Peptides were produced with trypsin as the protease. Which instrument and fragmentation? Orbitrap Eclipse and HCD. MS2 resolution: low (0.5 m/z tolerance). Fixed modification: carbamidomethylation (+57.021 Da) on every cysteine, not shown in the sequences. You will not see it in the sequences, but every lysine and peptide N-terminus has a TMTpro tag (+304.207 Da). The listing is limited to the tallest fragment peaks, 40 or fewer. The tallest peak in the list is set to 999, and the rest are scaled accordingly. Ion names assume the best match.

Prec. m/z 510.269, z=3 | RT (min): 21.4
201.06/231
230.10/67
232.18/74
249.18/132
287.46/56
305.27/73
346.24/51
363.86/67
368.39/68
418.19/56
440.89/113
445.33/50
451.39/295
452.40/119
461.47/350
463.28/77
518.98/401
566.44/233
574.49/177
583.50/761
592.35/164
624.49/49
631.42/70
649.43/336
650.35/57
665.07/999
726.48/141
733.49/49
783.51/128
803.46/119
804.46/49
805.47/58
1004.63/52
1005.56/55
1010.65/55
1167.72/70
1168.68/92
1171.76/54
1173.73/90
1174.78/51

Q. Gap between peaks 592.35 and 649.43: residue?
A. The two peaks differ by 57.08; this matches glycine (G), residue mass 57.02.

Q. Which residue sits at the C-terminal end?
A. The residue is lysine (K).

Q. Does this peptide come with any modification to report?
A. The answer is no.

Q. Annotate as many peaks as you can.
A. 649.43 = b4; 451.39 = y1; 566.44 = y2; 574.49 = b3-H2O; 592.35 = b3; 726.48 = y3; 783.51 = y4; 452.40 = y1 13C; 803.46 = b6; 440.89 = y5^2; 463.28 = b2; 232.18 = b2^2; 631.42 = b4-H2O; 1167.72 = y8; 363.86 = y3^2; 650.35 = b4 13C; 445.33 = b2-H2O; 804.46 = b6 13C

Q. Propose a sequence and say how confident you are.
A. GTEGPGCDK 0.99

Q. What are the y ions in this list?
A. y1, y2, y3, y4, y5 and y8.

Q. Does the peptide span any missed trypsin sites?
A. The peptide contains none.